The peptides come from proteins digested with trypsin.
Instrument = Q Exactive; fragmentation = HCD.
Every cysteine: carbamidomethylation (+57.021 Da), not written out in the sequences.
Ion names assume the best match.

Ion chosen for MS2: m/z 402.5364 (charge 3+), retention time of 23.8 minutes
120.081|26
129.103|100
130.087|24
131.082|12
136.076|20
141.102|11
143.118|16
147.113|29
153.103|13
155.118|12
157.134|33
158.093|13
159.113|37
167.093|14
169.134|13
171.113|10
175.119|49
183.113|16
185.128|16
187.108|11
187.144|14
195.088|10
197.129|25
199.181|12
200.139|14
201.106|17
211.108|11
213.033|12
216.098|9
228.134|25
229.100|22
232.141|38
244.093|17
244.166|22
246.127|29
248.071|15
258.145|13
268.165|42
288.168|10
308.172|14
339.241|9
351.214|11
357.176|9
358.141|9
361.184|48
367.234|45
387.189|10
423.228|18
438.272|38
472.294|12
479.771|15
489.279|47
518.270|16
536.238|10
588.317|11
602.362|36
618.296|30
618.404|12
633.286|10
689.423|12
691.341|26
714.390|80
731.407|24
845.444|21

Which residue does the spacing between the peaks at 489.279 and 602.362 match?
The spacing comes out at 113.083. That corresponds to leucine or isoleucine (L/I), residue mass 113.084.

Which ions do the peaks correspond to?
y1 175.119; y2 232.141; y3 361.184; y4 489.279; y5 602.362; y6 731.407; y7 845.444; y7^2 423.228; y8^2 479.771; b2 248.071; y1-NH3 158.093; internal LNE 357.176

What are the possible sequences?
  SCLNELKEGR: very high

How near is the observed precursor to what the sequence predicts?
Referenced to the computed m/z of 402.5363, the error is +0.3 ppm.

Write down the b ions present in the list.
b2.